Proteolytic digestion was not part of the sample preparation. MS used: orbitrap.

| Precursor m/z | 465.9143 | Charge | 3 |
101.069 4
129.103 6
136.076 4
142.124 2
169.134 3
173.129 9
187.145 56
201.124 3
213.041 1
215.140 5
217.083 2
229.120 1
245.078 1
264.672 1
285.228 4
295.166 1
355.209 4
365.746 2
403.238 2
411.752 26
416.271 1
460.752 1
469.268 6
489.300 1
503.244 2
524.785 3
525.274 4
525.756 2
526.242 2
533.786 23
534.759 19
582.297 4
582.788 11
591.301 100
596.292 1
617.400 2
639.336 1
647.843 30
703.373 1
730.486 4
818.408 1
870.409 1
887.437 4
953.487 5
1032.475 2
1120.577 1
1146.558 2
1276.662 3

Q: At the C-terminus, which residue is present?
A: Residue: leucine or isoleucine (L/I).

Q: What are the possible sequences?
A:
1. TLDEDSRRKYL, 0.99

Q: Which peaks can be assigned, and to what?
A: 591.30 = y9^2+; 187.15 = a2; 647.84 = y10^2+; 411.75 = y6^2+; 533.79 = y8^2+; 582.79 = y9-17^2+; 469.27 = y7^2+; 215.14 = b2; 582.30 = y9-18^2+; 136.08 = imm Y; 525.27 = y8-17^2+; 201.12 = int LD-28; 1276.66 = y10-18; 524.79 = y8-18^2+; 403.24 = y6-17^2+; 217.08 = int DE-28; 245.08 = int DE; 229.12 = int LD; 460.75 = y7-17^2+; 295.17 = y2; 639.34 = y10-17^2+